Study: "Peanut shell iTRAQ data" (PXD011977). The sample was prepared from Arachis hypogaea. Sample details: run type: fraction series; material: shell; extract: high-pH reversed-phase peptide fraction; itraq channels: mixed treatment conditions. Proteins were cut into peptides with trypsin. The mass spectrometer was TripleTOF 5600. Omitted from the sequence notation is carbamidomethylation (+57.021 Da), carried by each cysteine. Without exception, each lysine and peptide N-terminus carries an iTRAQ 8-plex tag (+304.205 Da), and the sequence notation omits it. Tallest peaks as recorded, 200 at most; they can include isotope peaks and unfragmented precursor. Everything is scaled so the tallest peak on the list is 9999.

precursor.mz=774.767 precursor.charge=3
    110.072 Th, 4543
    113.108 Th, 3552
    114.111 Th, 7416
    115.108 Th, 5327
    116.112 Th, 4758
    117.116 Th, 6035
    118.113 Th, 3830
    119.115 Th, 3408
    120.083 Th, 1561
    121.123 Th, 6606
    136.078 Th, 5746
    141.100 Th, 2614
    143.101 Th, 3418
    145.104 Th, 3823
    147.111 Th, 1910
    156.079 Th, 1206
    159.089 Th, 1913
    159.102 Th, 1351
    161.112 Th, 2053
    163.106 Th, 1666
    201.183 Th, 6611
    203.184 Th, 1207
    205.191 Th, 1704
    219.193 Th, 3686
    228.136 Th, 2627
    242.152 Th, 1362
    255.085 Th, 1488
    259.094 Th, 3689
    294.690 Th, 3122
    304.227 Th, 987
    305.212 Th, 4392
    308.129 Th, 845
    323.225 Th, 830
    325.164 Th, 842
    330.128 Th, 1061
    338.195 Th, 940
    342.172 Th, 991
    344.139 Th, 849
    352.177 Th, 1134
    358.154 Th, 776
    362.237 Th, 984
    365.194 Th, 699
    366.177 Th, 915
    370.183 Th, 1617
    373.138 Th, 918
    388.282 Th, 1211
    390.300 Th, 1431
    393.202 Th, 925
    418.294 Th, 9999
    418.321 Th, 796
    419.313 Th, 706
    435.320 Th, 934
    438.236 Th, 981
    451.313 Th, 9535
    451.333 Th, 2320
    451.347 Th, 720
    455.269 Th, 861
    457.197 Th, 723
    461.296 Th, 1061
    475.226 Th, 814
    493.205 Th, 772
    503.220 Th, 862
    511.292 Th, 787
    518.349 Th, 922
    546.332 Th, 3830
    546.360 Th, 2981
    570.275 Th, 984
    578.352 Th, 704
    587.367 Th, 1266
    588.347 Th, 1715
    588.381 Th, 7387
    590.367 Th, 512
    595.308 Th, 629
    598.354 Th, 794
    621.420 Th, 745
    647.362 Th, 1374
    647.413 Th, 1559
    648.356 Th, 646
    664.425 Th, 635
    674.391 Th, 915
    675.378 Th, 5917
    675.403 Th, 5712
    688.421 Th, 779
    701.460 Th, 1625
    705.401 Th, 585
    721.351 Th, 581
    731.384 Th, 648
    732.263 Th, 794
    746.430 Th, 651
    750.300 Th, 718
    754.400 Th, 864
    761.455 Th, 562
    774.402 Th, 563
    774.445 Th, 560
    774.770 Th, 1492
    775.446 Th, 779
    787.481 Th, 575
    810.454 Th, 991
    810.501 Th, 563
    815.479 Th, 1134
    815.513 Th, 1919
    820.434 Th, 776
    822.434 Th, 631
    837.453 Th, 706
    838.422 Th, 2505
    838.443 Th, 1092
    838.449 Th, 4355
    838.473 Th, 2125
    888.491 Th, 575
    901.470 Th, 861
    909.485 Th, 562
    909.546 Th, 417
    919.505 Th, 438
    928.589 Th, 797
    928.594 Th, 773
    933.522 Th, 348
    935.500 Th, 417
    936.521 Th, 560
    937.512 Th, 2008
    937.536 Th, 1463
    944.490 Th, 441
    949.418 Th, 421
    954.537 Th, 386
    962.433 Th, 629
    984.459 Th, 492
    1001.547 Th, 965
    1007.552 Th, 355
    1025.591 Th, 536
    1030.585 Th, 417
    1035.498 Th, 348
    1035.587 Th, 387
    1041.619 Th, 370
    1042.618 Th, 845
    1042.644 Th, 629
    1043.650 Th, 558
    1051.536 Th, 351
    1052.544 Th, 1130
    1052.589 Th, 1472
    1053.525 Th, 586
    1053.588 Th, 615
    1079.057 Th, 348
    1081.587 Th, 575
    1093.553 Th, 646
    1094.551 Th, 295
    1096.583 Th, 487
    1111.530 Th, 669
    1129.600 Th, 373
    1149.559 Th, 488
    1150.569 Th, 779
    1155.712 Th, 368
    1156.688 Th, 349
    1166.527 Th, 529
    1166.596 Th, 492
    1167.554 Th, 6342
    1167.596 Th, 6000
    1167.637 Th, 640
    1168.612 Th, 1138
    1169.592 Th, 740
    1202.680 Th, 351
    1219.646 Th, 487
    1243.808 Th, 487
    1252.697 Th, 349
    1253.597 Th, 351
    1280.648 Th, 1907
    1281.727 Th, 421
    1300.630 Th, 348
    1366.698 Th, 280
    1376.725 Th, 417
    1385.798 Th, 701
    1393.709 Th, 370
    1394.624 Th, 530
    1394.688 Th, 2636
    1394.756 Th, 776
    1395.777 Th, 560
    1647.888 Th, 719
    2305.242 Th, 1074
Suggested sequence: LQEYVDDINLNIHK (99%)
Modified residues: only the fixed ones; Calculated mass: 2321.2841 Da; Explained intensity: 47%; Bonds covered: 13 of 13; Protein match: Acetylornithine deacetylase (Ahy_B05g079769, A0A444ZAW8); Location: 306-319; Taxon: Arachis hypogaea; Stretches of unproven order: none
Assigned peaks: 110.072 H immonium, 113.108 reporter, 114.111 reporter, 115.108 reporter, 116.112 reporter, 117.116 reporter, 118.113 reporter, 119.115 reporter, 121.123 reporter, 136.078 Y immonium, 294.690 y2^2, 305.212 cleaved tag, 330.128 internal VDD, 342.172 internal NLN, 365.194 internal NIH, 390.300 a1, 418.294 b1, 451.313 y1, 518.349 a2, 546.360 b2, 578.352 y7^2, 588.381 y2, 647.413 a3, 675.403 b3, 701.460 y3, 815.513 y4, 820.434 b4-H2O, 838.449 b4, 919.505 b5-H2O, 928.589 y5, 937.536 b5, 944.490 y13-NH3^2, 1025.591 y6-NH3, 1042.618 y6, 1052.544 b6, 1149.559 b7-H2O, 1150.569 b7-NH3, 1155.712 y7, 1167.596 b7, 1280.648 b8, 1366.698 a9, 1394.688 b9, 1647.888 y11